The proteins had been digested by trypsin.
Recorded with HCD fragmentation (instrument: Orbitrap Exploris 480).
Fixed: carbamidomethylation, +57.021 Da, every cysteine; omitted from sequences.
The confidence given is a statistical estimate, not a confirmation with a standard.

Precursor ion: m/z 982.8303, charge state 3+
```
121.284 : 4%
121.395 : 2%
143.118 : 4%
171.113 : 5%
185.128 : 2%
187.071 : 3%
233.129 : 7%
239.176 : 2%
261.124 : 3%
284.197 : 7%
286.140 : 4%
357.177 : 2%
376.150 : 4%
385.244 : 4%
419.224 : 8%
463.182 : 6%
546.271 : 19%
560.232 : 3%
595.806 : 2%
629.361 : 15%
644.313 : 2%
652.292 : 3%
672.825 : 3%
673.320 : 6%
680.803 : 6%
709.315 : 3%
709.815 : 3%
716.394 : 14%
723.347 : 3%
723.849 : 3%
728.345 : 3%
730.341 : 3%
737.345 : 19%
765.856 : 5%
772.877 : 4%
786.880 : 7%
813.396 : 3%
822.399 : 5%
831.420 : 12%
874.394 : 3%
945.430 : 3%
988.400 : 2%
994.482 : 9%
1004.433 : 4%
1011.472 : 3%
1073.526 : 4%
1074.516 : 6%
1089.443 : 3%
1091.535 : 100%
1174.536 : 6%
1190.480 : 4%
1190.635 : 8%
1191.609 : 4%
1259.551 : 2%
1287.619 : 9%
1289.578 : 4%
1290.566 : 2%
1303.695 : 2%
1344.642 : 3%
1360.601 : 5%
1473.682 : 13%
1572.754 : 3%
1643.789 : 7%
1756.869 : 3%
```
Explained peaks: a2 at 143.118, b2 at 171.113, int. AL at 185.128, int. EG at 187.071, int. PY-CO at 233.129, int. PY at 261.124, b3 at 284.197, int. GEV at 286.140, int. GEVA at 357.177, int. PYD at 376.150, b4 at 385.244, y4 at 419.224, int. PYDS at 463.182, y10^2+ at 546.271, int. PYDSP at 560.232, y11^2+ at 595.806, y6 at 629.361, b12^2+ at 644.313, b13^2+ at 672.825, int. PYDSPI at 673.320, y7 at 716.394, b14-H2O^2+ at 728.345, b14^2+ at 737.345, b15^2+ at 786.880, b16^2+ at 822.399, y8 at 831.420, y9 at 994.482, b10 at 1011.472, y10-H2O at 1073.526, y10-NH3 at 1074.516, y10 at 1091.535, b11 at 1174.536, b12 at 1287.619, y12 at 1303.695, b13 at 1344.642, b14 at 1473.682, b15 at 1572.754, b16 at 1643.789, b17 at 1756.869
Leading candidate: GLITTDEGSHYLGEVALVPYDSPISNAK (very high, 99%)
Mods: none | Formula: C131H204N32O45 | Monoisotopic mass: 2945.4658 Da | Backbone bonds with an ion: 17 of 27 | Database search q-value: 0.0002 | Order not fixed by the main ion series: G1-L2, T5-H10, P23-I24, S25-K28